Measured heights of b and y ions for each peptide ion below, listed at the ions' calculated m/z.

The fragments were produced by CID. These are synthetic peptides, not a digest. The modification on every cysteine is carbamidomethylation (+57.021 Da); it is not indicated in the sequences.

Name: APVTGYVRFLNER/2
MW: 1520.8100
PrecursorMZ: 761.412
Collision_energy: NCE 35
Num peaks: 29
268.166 5 b3
304.162 6 y2
369.213 5 b4
417.733 3 y6^2
418.204 13 y3
426.235 2 b5
467.267 4 y7^2
496.272 1 b9^2
531.289 10 y4
548.799 4 y8^2
552.814 2 b10^2
577.309 15 y9^2
589.298 13 b6
627.833 23 y10^2
674.356 6 b12^2
677.367 11 y11^2
678.357 47 y5
688.366 12 b7
725.894 21 y12^2
834.458 5 y6
844.468 26 b8
933.526 5 y7
991.536 12 b9
1096.590 3 y8
1104.620 18 b10
1153.611 6 y9
1218.663 16 b11
1254.659 7 y10
1347.706 100 b12

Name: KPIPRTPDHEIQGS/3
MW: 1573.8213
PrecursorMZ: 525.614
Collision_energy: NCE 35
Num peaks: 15
163.071 4 y2
291.130 9 y3
404.214 2 y4
453.264 6 b8^2
492.225 1 y9^2
586.315 19 b10^2
618.802 10 y11^2
642.857 60 b11^2
670.315 2 y6
675.344 4 y12^2
693.441 2 b6
706.886 100 b12^2
723.870 62 y13^2
735.397 15 b13^2
905.520 2 b8

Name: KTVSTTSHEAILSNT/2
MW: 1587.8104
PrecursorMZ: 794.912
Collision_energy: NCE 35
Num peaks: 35
234.108 1 y2
321.140 3 y3
329.218 2 b3
416.250 10 b4
421.722 2 b8^2
434.225 12 y4
442.727 1 y8^2
486.243 5 y9^2
517.298 3 b5
521.762 16 b10^2
536.767 2 y10^2
547.309 6 y5
578.304 24 b11^2
587.291 4 y11^2
618.346 7 y6
630.807 2 y12^2
634.846 84 b12^2
678.362 32 b13^2
680.341 6 y13^2
705.378 9 b7
730.865 15 y14^2
735.383 100 b14^2
747.388 4 y7
842.437 9 b8
884.447 5 y8
971.479 14 y9
1042.516 18 b10
1072.527 4 y10
1155.600 63 b11
1173.575 2 y11
1260.607 4 y12
1268.684 33 b12
1355.717 7 b13
1359.675 3 y13
1460.723 13 y14

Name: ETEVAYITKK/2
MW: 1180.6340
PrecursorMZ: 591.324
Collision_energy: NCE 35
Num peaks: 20
231.098 5 b2
275.208 4 y2
360.140 11 b3
362.224 2 y6^2
376.255 16 y3
411.758 15 y7^2
459.209 3 b4
476.279 19 y8^2
489.340 27 y4
518.271 3 b9^2
526.803 35 y9^2
530.246 5 b5
652.403 53 y5
693.309 5 b6
723.440 100 y6
806.393 5 b7
822.508 40 y7
907.441 3 b8
951.551 26 y8
1035.536 5 b9

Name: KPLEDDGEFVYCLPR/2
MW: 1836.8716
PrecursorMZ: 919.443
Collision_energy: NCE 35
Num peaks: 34
272.172 5 y2
339.239 3 b3
385.256 6 y3
468.282 5 b4
545.286 19 y4
565.772 7 b10^2
583.309 19 b5
628.292 2 y10^2
685.806 2 y11^2
698.336 47 b6
708.350 56 y5
727.319 2 b12^2
750.327 4 y12^2
755.357 5 b7
783.861 2 b13^2
806.869 7 y13^2
807.418 20 y6
832.387 4 b14^2
855.396 79 y14^2
884.400 31 b8
954.487 44 y7
1031.468 10 b9
1083.529 8 y8
1130.536 18 b10
1140.551 100 y9
1255.578 43 y10
1293.600 8 b11
1370.604 25 y11
1453.630 3 b12
1499.647 44 y12
1566.714 10 b13
1612.731 27 y13
1663.767 2 b14
1709.784 10 y14

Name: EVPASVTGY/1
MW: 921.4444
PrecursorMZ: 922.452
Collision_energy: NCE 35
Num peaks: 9
340.150 1 y3
397.208 4 b4
439.219 1 y4
484.240 2 b5
526.251 3 y5
583.309 20 b6
684.356 12 b7
694.341 100 y7
741.378 16 b8

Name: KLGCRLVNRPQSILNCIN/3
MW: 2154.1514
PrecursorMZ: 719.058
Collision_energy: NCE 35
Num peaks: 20
246.145 3 y2
406.175 1 y3
520.218 1 y4
549.322 3 b9^2
597.848 3 b10^2
607.819 35 y10^2
633.302 4 y5
661.877 6 b11^2
664.841 1 y11^2
705.393 5 b12^2
761.935 5 b13^2
818.477 26 b14^2
827.492 1 b7
875.499 35 b15^2
928.983 3 y15^2
941.535 1 b8
955.514 27 b16^2
957.493 12 y16^2
1012.056 100 b17^2
1014.036 18 y17^2

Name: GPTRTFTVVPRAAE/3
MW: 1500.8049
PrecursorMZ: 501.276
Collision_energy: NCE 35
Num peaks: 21
272.148 10 y5^2
321.682 8 y6^2
330.677 3 b6^2
371.216 2 y7^2
381.201 4 b7^2
412.230 3 b4
421.740 22 y8^2
430.735 23 b8^2
446.236 2 y4
480.269 63 b9^2
543.289 100 y5
606.846 4 b11^2
642.357 15 y6
660.346 3 b6
674.373 2 y12^2
677.883 7 b13^2
741.425 5 y7
761.394 4 b7
842.473 3 y8
860.462 9 b8
959.531 3 b9

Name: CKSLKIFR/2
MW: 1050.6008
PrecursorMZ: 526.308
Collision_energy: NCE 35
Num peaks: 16
175.119 10 y1
245.128 4 b4^2
289.133 16 b2
322.187 14 y2
376.165 10 b3
382.245 4 y6^2
435.271 24 y3
439.252 4 b7^2
446.292 16 y7^2
489.249 10 b4
563.366 22 y4
617.344 6 b5
676.450 28 y5
730.428 8 b6
763.482 100 y6
877.496 10 b7

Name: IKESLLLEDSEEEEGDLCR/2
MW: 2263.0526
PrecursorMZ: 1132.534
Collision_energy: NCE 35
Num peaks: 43
335.150 3 y2
371.229 5 b3
448.234 36 y3
458.261 7 b4
563.261 7 y4
564.811 3 b10^2
568.730 2 y9^2
571.345 19 b5
620.282 35 y5
669.759 2 y11^2
684.429 33 b6
693.854 1 b12^2
734.281 4 y12^2
749.325 32 y6
758.375 2 b13^2
790.823 2 y13^2
797.513 44 b7
851.407 2 b15^2
878.367 45 y7
908.920 10 b16^2
926.556 40 b8
947.423 1 y16^2
965.462 3 b17^2
1007.410 38 y8
1011.944 3 y17^2
1041.583 60 b9
1045.478 4 b18^2
1075.992 8 y18^2
1136.452 2 y9
1223.484 98 y10
1257.657 19 b11
1338.511 86 y11
1386.700 18 b12
1467.554 100 y12
1515.742 16 b13
1580.638 90 y13
1644.785 19 b14
1693.722 40 y14
1701.807 2 b15
1806.806 7 y15
1816.833 18 b16
1893.838 12 y16
1929.917 2 b17

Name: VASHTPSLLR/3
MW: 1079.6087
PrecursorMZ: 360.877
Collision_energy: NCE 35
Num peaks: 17
171.113 17 b2
175.119 2 y1
248.629 6 b5^2
288.203 4 y2
293.190 20 y5^2
340.672 2 b7^2
343.713 6 y6^2
395.204 2 b4
397.214 2 b8^2
401.287 3 y3
412.243 3 y7^2
455.759 98 y8^2
488.319 2 y4
491.277 100 y9^2
496.251 5 b5
585.372 11 y5
686.420 2 y6